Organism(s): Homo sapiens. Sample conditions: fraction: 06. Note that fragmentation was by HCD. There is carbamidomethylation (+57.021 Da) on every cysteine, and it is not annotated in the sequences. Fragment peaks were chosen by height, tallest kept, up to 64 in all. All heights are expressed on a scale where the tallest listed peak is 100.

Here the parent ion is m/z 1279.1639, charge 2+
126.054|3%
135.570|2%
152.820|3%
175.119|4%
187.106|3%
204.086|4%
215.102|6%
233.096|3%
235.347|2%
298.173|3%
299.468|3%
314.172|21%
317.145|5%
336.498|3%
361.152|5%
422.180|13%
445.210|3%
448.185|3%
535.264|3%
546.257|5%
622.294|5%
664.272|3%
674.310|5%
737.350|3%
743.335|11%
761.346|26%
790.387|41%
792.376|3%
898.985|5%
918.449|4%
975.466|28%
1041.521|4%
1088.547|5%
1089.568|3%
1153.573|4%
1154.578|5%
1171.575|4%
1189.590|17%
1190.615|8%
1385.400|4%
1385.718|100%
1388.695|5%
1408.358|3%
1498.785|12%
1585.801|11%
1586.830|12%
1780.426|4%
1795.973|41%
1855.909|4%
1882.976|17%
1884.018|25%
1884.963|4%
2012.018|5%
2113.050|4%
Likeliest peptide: DVVMTQSPLSLPVTLGQPASISCR isolated at M+1
Match probability: 90%
Close rivals: n/a
PTMs: only the fixed ones
Calculated monoisotopic mass: 2555.3087 Da
Matched intensity: 75%
Stretches of unproven order: D1-V2, P8-S10, P12-V13, P18-A19, S22-C23
Labelled peaks: 1385.718 [y13]; 1795.973 [y17]; 790.387 [y7]; 975.466 [y9]; 761.346 [b7]; 314.172 [b3]; 1882.976 [y18]; 1189.590 [y11]; 422.180 [y3]; 1498.785 [y14]; 743.335 [b7-H2O]; 215.102 [b2]; 622.294 [y5]; 674.310 [b6]; 1088.547 [y10]; 1154.578 [b11-NH3]; 546.257 [b5]; 361.152 [internal MTQ]; 317.145 [internal TQS]; 175.119 [y1]; 1153.573 [b11-H2O]; 918.449 [y8]; 1171.575 [y11-H2O]; 448.185 [internal MTQS]; 445.210 [b4]; 298.173 [internal SPL]; 187.106 [a2]; 233.096 [internal MT]; 535.264 [y4]